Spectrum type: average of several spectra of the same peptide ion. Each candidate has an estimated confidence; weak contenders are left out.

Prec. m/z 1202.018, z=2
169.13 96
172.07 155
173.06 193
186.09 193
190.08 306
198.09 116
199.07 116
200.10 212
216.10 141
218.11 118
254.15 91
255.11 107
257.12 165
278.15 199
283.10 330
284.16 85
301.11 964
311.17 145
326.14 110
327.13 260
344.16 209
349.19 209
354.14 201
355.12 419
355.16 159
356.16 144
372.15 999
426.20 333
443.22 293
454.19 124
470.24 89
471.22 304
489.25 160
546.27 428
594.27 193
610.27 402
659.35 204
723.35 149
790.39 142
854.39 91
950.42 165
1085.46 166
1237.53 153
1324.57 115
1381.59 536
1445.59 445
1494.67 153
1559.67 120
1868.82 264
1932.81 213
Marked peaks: 372.15 (b4+); 301.11 (b3+); 1381.59 (y14-CH4SO+); 1445.59 (y14+); 546.27 (y6-CH4SO+); 355.12 (b4-NH3+); 610.27 (y6+); 283.10 (b3-H2O+); 471.22 (b5+); 443.22 (a5+); 1868.82 (y19-CH4SO+); 1932.81 (y19+); 200.10 (internal QA); 349.19 (y3+); 344.16 (a4+); 659.35 (y7-CH4SO+); 354.14 (b4-H2O+); 278.15 (y2+); 173.06 (b2+); 186.09 (internal GQ); 1085.46 (y10+); 257.12 (internal GQA); 950.42 (y9-CH4SO+); 489.25 (y5-CH4SO+); 1237.53 (y12-CH4SO+); 1494.67 (y15-CH4SO+); 723.35 (y7+); 790.39 (y8-CH4SO+); 454.19 (b5-NH3+); 1324.57 (y13-CH4SO+); 854.39 (y8+)
Interpretation: N[Deamidated]GQAVGTN[Deamidated]TIGSSEAC[Carbamidomethyl]MLGGM[Oxidation]AMK - fairly confident
Modified residues: deamidation on N1, deamidation on N8, carbamidomethylation on C16 and oxidation on M21 | Molecular formula: C94H159N27O38S4 | Cleavages seen: 11 of 23

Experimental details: Taxon: Escherichia coli. The experiment used HCD for fragmentation.